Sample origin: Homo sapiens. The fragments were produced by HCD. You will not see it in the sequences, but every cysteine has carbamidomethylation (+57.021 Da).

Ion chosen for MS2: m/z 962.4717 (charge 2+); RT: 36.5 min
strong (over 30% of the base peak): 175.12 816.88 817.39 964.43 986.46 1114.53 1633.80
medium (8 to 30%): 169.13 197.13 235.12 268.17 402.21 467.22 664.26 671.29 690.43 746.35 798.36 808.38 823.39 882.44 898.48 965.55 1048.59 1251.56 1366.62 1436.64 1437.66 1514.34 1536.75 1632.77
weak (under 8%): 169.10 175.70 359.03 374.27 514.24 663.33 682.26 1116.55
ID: YKPVANHQYNIEYER
Assignment confidence: 0.99
Modifications: none
Theoretical neutral mass: 1922.9275 Da
Mass error: +0.7 ppm
Intensity explained: 47%
Bonds covered: 8 of 14
Protein match: General transcription factor IIF subunit 2 (GTF2F2, P13984)
Location: 153-167
Taxon: Homo sapiens
Precursor neutral mass: 1922.929 Da
Order not fixed by the main ion series: Y1-K2, P3-V4, A5-N6, N10-E12, Y13-E14
Ions assigned: 175.12 = y1 | 268.17 = int. PVA | 467.22 = y3 | 808.38 = y13-NH3++ | 816.88 = y13++ | 817.39 = y13++ isotope | 823.39 = y6 | 986.46 = y7 | 1114.53 = y8 | 1251.56 = y9 | 1436.64 = y11 | 1632.77 = y13